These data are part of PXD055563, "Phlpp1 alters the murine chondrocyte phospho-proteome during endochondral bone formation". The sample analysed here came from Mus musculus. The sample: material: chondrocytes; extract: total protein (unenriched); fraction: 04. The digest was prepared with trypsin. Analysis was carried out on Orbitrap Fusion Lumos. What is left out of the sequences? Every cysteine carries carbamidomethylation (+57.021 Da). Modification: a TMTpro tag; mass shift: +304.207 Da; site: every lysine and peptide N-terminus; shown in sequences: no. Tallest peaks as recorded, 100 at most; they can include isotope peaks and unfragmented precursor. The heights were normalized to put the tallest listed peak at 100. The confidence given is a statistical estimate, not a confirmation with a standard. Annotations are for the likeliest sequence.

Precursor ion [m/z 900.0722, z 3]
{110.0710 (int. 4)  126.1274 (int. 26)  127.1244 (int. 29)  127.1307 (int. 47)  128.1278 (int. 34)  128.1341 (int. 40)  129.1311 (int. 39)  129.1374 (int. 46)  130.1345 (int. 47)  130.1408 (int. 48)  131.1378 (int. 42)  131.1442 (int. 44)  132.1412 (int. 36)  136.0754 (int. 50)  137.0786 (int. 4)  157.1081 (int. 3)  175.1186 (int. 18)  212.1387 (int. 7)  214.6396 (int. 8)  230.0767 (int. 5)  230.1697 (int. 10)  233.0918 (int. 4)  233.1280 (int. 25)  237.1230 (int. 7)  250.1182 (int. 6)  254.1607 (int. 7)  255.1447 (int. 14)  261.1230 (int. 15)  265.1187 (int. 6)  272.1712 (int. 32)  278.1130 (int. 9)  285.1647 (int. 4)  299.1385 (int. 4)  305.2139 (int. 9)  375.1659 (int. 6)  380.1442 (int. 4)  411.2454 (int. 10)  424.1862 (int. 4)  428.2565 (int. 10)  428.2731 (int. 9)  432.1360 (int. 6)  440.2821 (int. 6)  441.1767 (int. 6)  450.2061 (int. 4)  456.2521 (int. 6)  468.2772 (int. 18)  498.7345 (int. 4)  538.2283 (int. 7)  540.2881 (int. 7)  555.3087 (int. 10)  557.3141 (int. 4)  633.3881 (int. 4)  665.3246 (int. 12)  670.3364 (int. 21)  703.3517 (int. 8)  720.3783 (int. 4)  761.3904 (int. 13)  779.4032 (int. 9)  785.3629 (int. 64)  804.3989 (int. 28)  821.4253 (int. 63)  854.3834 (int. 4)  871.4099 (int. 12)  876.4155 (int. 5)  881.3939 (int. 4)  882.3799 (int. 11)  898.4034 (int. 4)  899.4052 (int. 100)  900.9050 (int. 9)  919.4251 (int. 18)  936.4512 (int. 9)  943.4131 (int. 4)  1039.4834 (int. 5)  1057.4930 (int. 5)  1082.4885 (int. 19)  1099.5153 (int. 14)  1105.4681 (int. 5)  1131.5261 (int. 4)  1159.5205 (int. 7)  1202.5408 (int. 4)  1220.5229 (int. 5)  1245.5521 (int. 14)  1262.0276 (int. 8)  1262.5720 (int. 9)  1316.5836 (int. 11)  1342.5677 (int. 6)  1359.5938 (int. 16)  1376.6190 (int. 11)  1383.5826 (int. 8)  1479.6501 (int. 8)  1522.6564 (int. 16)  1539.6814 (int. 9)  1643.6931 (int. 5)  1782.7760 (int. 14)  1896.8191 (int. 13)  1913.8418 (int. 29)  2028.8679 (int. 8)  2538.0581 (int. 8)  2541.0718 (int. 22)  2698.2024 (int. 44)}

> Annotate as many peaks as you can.
y1 +R (175.1186), y2 +P (272.1712), y3 +R (428.2731), y3^2 (214.6396), y4 +E (557.3141), y5 +Y (720.3783), y6 +T (821.4253), y7 +D (936.4512), y8 +Y (1099.5153), y9 +Y (1262.5720), y10 +N (1376.6190), y11 +Y (1539.6814), y14 +NPY (1913.8418), y15 +D (2028.8679), b1 +Y (468.2772), b2 +S (555.3087), b3 +D (670.3364), b4 +D (785.3629), b7 +NPY (1159.5205), y1-H2O (157.1081), y2-H2O (254.1607), y2-NH3 (255.1447), y3-NH3 (411.2454), y4-NH3 (540.2881), y5-NH3 (703.3517), y6-NH3 (804.3989), y7-NH3 (919.4251), y8-NH3 (1082.4885), y9-NH3 (1245.5521), y10-NH3 (1359.5938), y11-NH3 (1522.6564), y13-NH3 (1782.7760), y14-NH3 (1896.8191), b5-H2O (881.3939), b5-NH3 (882.3799), a1 (440.2821), a7 (1131.5261), precursor (2698.2024), DN internal (230.0767), PY-CO internal (233.1280), TY-CO internal (237.1230), YN-CO internal (250.1182), PY internal (261.1230), TY internal (265.1187), YN internal (278.1130), NPY internal (375.1659), YDT internal (380.1442), PYY internal (424.1862), SDDN internal (432.1360), YYN internal (441.1767), NPYY internal (538.2283), imm. Y (136.0754), tag ion (305.2139), tag reporter (126.1274), tag reporter (127.1244), tag reporter (127.1307), tag reporter (128.1278), tag reporter (128.1341), tag reporter (129.1311), tag reporter (129.1374), tag reporter (130.1345), tag reporter (130.1408), tag reporter (131.1378), tag reporter (131.1442), tag reporter (132.1412), imm. Y M+1 (137.0786)

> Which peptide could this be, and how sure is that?
1. YSDDNPYYNYYDTYERPR, 99%

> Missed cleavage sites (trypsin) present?
There are none.